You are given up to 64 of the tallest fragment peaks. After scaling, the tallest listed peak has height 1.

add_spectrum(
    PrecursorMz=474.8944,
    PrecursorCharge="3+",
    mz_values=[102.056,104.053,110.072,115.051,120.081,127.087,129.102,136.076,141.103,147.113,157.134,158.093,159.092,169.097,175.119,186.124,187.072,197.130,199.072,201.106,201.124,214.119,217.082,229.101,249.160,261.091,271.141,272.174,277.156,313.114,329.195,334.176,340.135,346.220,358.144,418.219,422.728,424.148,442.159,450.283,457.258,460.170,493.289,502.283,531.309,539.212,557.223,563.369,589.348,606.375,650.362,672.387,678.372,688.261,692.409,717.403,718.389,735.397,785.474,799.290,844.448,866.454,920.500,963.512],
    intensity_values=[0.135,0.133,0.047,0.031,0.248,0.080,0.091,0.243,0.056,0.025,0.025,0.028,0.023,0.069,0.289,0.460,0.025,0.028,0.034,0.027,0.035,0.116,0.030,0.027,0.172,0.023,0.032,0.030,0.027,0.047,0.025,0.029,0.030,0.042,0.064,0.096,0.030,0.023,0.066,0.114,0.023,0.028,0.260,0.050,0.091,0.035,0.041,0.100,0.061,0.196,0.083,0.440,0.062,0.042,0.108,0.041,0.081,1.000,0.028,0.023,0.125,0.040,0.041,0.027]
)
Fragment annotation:
175.12 → y1
493.29 → y3
120.08 → imm(F)
606.38 → y4
102.06 → imm(E)
104.05 → imm(M)
718.39 → y5-NH3
442.16 → b5-H2O
358.14 → internal EPM
589.35 → y4-NH3
313.11 → b4-H2O
346.22 → y2
688.26 → b7
717.40 → y5-H2O
557.22 → b6
866.45 → y6
539.21 → b6-H2O
115.05 → b2
340.14 → internal EPM-H2O
158.09 → y1-NH3
460.17 → b5
963.51 → y7
329.20 → y2-NH3
799.29 → b8-H2O
Best candidate: GGSEEPMELFK(+43.01)R
Reliability: very likely
Modifications: carbamylation on K11
Precursor error: +0.3 ppm
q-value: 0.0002
Order not shown by the fragments: S3-E5

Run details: Organism(s): Enterobacter cloacae. Sample conditions: strain: ATCC 23355; material: cell lysate; extract: streptavidin enrichment of click-labelled proteins. The peptides result from digestion with trypsin. Instrument = Q Exactive Plus. Multiply charged fragments may be listed at their singly charged m/z, since the data were charge-deconvoluted.